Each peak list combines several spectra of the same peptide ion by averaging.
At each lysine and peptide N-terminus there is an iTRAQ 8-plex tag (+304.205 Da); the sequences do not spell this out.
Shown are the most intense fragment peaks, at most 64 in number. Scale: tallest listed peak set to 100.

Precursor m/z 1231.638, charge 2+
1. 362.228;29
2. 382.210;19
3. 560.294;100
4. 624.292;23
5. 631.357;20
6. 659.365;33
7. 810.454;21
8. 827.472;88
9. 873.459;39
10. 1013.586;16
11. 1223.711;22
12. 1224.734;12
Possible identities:
* GM[Oxidation]DVVDMGNPLSVPVGGATLGR: 0.80
* GMDVVDM[Oxidation]GNPLSVPVGGATLGR: 0.10
Positional isomers that this scan does not fully resolve.
Source protein: ATP synthase subunit beta, chloroplastic (atpB, P19366)
Explained peaks (top candidate): 362.228 = b1 | 382.210 = internal-GNPL | 560.294 = b3-64 | 624.292 = b3 | 631.357 = y7 | 659.365 = b4-64 | 810.454 = y9-17 | 827.472 = y9 | 873.459 = b6-64 | 1013.586 = y11 | 1223.711 = y13 | 1224.734 = y13 iso1

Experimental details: Biological source: Arabidopsis thaliana. Fragmentation method: HCD.